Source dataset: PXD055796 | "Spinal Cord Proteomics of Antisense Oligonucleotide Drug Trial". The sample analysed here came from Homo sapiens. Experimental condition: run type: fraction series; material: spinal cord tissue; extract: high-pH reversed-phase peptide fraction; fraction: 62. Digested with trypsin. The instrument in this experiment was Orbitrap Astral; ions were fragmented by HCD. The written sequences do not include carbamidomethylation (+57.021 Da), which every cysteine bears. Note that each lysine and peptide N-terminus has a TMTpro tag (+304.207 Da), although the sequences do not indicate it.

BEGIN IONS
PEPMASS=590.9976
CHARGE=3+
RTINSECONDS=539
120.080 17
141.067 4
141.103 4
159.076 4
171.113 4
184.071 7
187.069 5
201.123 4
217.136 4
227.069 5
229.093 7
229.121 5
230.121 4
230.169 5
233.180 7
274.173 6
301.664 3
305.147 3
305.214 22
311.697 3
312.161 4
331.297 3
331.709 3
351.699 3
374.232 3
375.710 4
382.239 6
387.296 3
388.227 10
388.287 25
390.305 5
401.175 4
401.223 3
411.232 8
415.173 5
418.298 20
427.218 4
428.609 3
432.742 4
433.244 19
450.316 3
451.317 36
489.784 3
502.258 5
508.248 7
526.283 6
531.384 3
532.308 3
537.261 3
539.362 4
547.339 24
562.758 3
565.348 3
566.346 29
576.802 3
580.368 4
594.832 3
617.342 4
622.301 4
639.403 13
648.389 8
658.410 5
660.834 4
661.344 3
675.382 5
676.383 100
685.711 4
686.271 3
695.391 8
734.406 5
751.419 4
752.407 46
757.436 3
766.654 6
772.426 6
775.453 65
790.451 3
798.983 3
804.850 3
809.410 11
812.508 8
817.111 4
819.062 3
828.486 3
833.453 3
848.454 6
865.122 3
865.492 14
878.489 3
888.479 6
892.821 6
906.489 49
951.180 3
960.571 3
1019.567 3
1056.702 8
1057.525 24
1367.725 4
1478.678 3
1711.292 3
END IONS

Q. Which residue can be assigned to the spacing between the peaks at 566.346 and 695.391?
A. The gap comes to 129.045. The residue that fits is glutamate (E), residue mass 129.043.

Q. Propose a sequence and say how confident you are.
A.
1. IEEVMIGEDK	very strong, 99%

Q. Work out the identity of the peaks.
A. y1 (451.317); y2 (566.346); y3 (695.391); y4 (752.407); y5 (865.492); y5++ (433.244); b1 (418.298); b2 (547.339); b3 (676.383); b4 (775.453); b5 (906.489); b6 (1019.567); y4-H2O (734.406); y5-NH3 (848.454); b4-H2O (757.436); b5-H2O (888.479); a1 (390.305); a3 (648.389); a5 (878.489); int(GE-CO) (159.076); int(IG) (171.113); int(GE) (187.069); int(VMIG) (401.223); tag ion (305.214)

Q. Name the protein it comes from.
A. T-complex protein 1 subunit beta (CCT2, P78371), residues 349 to 358.